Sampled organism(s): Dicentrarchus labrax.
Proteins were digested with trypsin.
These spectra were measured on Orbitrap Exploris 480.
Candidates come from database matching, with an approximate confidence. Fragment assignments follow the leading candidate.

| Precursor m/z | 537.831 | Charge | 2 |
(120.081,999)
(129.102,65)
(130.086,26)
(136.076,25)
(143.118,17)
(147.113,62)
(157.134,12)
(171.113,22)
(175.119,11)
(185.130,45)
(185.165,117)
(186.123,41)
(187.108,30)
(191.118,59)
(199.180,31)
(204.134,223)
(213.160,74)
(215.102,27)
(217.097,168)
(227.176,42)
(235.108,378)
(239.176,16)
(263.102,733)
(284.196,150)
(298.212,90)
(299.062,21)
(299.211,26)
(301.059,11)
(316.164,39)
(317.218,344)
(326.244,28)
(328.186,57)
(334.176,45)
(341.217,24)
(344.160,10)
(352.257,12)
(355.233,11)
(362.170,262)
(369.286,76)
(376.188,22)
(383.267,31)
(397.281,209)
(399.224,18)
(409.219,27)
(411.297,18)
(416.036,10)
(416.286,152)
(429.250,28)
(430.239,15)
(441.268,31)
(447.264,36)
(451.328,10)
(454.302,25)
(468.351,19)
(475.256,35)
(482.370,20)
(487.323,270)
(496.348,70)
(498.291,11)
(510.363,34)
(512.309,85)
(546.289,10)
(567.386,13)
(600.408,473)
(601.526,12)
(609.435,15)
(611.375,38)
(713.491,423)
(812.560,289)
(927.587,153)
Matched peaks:
* 120.08 = immonium F
* 129.10 = y1-H2O
* 130.09 = y1-NH3
* 143.12 = int. AV-CO
* 147.11 = y1
* 157.13 = int. LA-CO
* 171.11 = int. AV
* 185.13 = int. LA
* 185.17 = int. VL-CO
* 186.12 = y2-H2O
* 187.11 = y2-NH3
* 199.18 = int. LL-CO
* 204.13 = y2
* 213.16 = int. VL
* 215.10 = int. DV
* 227.18 = int. LL
* 235.11 = a2
* 263.10 = b2
* 284.20 = int. LAV
* 298.21 = int. LLA
* 317.22 = y3
* 326.24 = int. VLL
* 328.19 = int. DVL
* 334.18 = a3
* 341.22 = int. AVLG
* 344.16 = b3-H2O
* 362.17 = b3
* 397.28 = int. VLLA
* 416.29 = y4
* 441.27 = int. DVLL
* 475.26 = b4
* 487.32 = y5
* 600.41 = y6
* 713.49 = y7
* 812.56 = y8
* 927.59 = y9
Best match: FDVLLAVLGK
Confidence in the match: confident
Formula: C52H87N11O13
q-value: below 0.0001
Neutral mass: 1073.647 Da